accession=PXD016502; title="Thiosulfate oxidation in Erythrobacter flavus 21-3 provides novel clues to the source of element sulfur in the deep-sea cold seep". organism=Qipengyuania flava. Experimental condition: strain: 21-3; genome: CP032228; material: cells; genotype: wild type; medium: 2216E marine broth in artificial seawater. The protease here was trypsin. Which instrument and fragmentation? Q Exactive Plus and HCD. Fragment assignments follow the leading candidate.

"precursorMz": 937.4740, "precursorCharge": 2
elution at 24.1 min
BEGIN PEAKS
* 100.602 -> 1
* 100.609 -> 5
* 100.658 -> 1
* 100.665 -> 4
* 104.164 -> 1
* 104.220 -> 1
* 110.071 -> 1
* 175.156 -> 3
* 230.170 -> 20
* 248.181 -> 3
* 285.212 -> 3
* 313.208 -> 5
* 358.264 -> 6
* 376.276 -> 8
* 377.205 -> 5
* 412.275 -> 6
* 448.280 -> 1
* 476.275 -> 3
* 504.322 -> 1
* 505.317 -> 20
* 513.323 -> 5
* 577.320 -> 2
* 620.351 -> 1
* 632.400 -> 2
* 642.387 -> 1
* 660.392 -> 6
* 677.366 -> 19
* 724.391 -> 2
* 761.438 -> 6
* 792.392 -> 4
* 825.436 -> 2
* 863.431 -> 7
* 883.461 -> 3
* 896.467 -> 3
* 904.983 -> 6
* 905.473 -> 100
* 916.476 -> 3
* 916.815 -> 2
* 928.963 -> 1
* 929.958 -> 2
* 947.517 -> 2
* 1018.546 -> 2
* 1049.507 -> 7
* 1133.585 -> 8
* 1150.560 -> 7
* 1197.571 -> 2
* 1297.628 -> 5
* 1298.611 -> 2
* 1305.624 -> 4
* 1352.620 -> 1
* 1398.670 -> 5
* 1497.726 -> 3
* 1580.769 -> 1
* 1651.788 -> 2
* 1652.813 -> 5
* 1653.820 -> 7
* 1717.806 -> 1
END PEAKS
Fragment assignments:
mz,ion
230.17,intact tag
358.26,y1-18
376.28,y1
377.21,b1
412.28,b2-64
448.28,a2
476.28,b2
505.32,y2
513.32,b3-64
577.32,b3
620.35,y3
660.39,b4-64
677.37,y4
724.39,b4
761.44,b5-64
792.39,y5
825.44,b5
863.43,y6
905.47,prec-64(2+)
928.96,prec-17(2+)
947.52,b6-64
1049.51,y7
1133.59,b8-64
1150.56,y8
1197.57,b8
1297.63,y9
1305.62,b10-64
1398.67,y10
1497.73,y11
Assignment: (tmt)-M(ox)VTFTWADGDEK(tmt)
Posterior probability: 99%
Modifications: a TMT 6/10/11-plex tag on the N-terminus, oxidation on M1 and a TMT 6/10/11-plex tag on K12
Error: +0.1 ppm
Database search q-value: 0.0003
Measured neutral mass: 1872.933 Da
Residues whose order the peaks leave open: none